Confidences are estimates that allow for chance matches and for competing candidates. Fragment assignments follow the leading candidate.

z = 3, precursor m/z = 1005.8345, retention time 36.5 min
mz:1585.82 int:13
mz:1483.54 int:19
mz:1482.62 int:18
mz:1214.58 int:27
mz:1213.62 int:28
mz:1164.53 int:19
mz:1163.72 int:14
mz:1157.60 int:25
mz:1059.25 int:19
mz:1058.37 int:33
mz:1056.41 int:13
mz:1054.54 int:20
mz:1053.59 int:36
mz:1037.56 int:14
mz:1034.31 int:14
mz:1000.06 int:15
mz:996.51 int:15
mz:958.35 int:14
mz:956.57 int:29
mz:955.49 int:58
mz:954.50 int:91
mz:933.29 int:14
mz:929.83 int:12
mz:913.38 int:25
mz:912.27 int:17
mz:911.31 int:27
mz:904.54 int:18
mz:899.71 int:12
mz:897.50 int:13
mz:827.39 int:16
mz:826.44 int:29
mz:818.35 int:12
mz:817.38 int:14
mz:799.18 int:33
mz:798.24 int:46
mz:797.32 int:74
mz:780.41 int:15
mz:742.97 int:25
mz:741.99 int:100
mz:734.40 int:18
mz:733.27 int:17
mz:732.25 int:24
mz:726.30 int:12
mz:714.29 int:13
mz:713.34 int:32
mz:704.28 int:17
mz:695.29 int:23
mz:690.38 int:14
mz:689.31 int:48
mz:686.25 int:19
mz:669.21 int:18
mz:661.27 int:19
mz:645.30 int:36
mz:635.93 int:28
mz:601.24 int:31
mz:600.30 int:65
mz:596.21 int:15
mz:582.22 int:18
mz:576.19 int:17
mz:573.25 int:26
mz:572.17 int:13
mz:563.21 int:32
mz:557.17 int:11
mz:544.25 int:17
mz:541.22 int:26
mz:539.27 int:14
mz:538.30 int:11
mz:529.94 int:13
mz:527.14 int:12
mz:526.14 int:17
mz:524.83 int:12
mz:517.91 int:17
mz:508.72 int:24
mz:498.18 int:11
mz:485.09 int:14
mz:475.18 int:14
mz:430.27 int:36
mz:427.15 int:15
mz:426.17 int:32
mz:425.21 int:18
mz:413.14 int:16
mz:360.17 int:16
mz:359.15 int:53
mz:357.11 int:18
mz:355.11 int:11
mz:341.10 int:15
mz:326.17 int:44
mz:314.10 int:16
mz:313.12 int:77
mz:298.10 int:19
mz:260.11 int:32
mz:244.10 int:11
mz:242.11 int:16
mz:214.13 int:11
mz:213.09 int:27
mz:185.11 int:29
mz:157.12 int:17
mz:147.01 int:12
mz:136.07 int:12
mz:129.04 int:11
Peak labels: y(3) = 359.15; y(5) = 563.21; y(7) = 797.32; y(8) = 911.31; y(9) = 1058.37; y(9)++ = 529.94; y(10) = 1157.60; y(11)++ = 635.93; y(13) = 1482.62; y(13)++ = 741.99; y(19)+++ = 695.29; y(21)++ = 1164.53; b(5) = 576.19; b(6) = 689.31; b(8) = 933.29; b(17)++ = 929.83; y(2)-H2O = 244.10; y(3)-H2O = 341.10; a(6) or y(18)+++ = 661.27; precursor-H2O+++ = 1000.06; imm(Y) = 136.07; y(3) isotope = 360.17; b(6) isotope = 690.38; y(7) isotope = 798.24; y(8) isotope = 912.27; y(9) isotope = 1059.25; y(13) isotope = 1483.54
Best hit: YPAEDLPFTESGLIPDIVFNPHGFPSR [99%]
Modified residues: none | Molecular formula: C141H203N33O41 | Intensity explained: 31% | Protein: DNA-directed RNA polymerase I subunit RPA2 (Polr1B, P20028) | Protein positions: 888-914 | Protein's organism: Drosophila melanogaster | Order taken from the database: Y1-D5, P7-F8, T9-I14, P15-D16, P21-H22, G23-F24, P25-R27

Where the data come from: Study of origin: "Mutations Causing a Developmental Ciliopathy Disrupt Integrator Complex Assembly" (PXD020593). Species listed for the study: Drosophila melanogaster and Homo sapiens. Conditions of this sample: strain: S2. The sample was digested using trypsin. Spectra from Orbitrap Fusion. Fragments were measured at unit resolution, so match them within 0.5 m/z.